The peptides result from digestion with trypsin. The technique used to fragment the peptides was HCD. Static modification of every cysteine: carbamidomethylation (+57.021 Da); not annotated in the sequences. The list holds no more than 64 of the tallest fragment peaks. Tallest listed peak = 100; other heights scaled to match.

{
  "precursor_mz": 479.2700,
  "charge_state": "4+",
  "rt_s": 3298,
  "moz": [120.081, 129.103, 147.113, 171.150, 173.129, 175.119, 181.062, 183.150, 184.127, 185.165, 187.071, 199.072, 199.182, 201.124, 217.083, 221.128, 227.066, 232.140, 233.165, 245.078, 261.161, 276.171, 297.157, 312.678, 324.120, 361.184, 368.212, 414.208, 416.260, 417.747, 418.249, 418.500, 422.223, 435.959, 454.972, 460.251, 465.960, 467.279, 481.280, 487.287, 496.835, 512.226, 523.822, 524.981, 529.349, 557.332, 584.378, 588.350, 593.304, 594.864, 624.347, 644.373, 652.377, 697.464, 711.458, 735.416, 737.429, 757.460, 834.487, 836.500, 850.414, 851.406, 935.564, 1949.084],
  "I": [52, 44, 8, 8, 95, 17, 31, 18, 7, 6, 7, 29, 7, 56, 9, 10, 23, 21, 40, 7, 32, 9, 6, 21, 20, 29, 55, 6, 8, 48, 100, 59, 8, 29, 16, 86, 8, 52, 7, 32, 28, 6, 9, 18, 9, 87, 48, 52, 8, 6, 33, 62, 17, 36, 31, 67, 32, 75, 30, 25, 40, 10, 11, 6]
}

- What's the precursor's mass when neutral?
  The m/z less the proton mass (1.00728), all multiplied by 4, is 1913.051 Da.

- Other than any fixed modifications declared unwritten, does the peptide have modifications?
  None.

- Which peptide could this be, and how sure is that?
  {"EDPIRAGEIVVFKVEGR": "99%"}

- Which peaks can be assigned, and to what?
  - y15++++, 418.25
- y15+++, 557.33
- y4, 460.25
- y6, 735.42
- y15++++ isotope, 418.50
- y6++, 368.21
- y8++, 467.28
- y5, 588.35
- F immonium, 120.08
- y7++, 417.75
- b8-H2O, 850.41
- PIRAGE internal, 624.35
- y13+++, 487.29
- y7, 834.49
- y3, 361.18
- b2-H2O, 227.07
- y2, 232.14
- b3-H2O, 324.12
- y14+++, 524.98
- y12++, 652.38
- y1, 175.12
- FK internal, 276.17
- y9++, 523.82
- a2, 217.08
- b5-H2O, 593.30
- GE internal, 187.07
- b2, 245.08
- RAGE internal, 414.21
- b5-H2O++, 297.16